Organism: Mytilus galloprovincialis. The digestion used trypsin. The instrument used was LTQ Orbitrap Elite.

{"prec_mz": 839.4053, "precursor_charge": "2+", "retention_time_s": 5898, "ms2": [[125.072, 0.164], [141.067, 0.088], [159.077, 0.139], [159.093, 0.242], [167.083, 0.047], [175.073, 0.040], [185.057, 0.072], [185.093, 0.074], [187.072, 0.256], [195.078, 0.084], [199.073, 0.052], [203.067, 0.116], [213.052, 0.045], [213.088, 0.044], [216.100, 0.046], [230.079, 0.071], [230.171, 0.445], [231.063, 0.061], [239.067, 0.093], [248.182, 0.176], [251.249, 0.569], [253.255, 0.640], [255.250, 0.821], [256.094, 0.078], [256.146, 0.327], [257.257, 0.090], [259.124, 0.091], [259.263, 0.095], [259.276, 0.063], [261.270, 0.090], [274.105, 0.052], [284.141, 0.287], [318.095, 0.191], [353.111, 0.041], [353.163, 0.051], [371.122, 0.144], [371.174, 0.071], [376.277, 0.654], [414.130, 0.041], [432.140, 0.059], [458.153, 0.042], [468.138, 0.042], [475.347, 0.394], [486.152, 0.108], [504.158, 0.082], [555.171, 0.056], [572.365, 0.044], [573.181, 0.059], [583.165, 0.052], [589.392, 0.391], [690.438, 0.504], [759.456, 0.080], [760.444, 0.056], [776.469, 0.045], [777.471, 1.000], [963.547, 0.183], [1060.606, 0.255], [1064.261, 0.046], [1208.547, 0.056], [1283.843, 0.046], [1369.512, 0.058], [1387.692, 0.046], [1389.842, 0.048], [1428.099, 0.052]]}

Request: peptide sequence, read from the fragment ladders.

A neutral mass of 1676.796 Da follows from the precursor at m/z 839.4053 with charge 2+.

From a start of water plus a proton (19.018), the y ions read from the C-terminal end:
y1 376.277: +357.259 = K(+229.16)
y2 475.347: +99.070 = V
y3 589.392: +114.045 = N
y4 690.438: +101.046 = T
y5 777.471: +87.033 = S
y6 963.547: +186.076 = W
y7 1060.606: +97.059 = P
Delta mass, final y ion to intact peptide (MH+): 617.20 = a gap that this step does not resolve

b ladder, read from the N-terminal end, beginning with a proton (1.007):
b? 187.072: +186.065 = a mass that would fit W, or A + D, or E + G
b? 274.105: +87.033 = S
b? 504.158: +230.053 = a mass that would fit D + D

The complement of y 1060.606 lies 114.05 from b 504.158: N

Partial sequence: [186.065 Da]S[230.053 Da]NPWSTNVK(tmt).

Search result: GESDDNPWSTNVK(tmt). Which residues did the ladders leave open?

GE accounts for the 186.065 gap (calc. 186.064).
DD accounts for the 230.053 gap (calc. 230.054).
Whole peptide: calculated 1676.784 Da, measured 1676.796.

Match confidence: confident
Annotated peaks: 159.08 a2, 159.09 W immonium, 175.07 internal-SD-CO, 185.06 internal-SD-H2O, 187.07 b2, 203.07 internal-SD, 216.10 internal-TN, 230.08 internal-DN, 230.17 tag ion, 231.06 internal-DD, 256.09 b3-H2O, 256.15 internal-PW-CO, 274.11 b3, 284.14 internal-PW, 318.10 internal-SDD, 353.16 internal-PWS-H2O, 371.12 b4-H2O, 371.17 internal-PWS, 376.28 y1, 432.14 internal-SDDN, 475.35 y2, 486.15 b5-H2O, 504.16 b5, 572.37 y3-NH3, 589.39 y3, 690.44 y4, 759.46 y5-H2O, 760.44 y5-NH3, 777.47 y5, 963.55 y6, 1060.61 y7